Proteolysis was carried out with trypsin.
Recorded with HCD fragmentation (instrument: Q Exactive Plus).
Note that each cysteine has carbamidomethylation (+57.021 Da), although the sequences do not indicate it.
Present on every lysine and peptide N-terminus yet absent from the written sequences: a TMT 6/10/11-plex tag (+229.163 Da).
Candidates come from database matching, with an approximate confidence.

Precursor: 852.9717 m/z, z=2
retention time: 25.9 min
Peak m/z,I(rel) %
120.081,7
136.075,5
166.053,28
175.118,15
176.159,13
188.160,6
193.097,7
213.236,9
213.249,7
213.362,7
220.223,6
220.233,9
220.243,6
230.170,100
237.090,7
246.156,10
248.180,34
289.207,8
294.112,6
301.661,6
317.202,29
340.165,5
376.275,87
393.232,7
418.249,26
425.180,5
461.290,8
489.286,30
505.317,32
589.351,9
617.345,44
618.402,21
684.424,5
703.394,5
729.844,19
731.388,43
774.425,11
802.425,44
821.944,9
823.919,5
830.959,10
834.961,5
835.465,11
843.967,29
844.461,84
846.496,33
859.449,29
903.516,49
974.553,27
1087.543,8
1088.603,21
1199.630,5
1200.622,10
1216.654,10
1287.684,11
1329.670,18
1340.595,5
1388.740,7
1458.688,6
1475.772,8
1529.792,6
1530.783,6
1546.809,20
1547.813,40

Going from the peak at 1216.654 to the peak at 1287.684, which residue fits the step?
The interval measures 71.030 and matches alanine (A), residue mass 71.037.

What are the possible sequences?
{"STAQNAGPMLEK": "firm, 99%"}

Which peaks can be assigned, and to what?
cleaved tag at 230.170, a1 at 289.207, b1 at 317.202, y1 at 376.275, b2 at 418.249, a3 at 461.290, b3 at 489.286, y2 at 505.317, a4 at 589.351, b4 at 617.345, y3 at 618.402, a5 at 703.394, b5 at 731.388, a6 at 774.425, b6 at 802.425, p-H2O++ at 843.967, p-NH3++ at 844.461, y5 at 846.496, b7 at 859.449, y6 at 903.516, y7 at 974.553, b9 at 1087.543, y8 at 1088.603, y9-NH3 at 1199.630, b10 at 1200.622, y9 at 1216.654, y10 at 1287.684, b11 at 1329.670, y11 at 1388.740

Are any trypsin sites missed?
Missed sites: 0.

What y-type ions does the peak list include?
y1, y2, y3, y5, y6, y7, y8, y9, y10 and y11.

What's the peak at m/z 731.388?
The signal at m/z 731.388 is annotated b5: the first 5 residues (STAQN), charge 1+.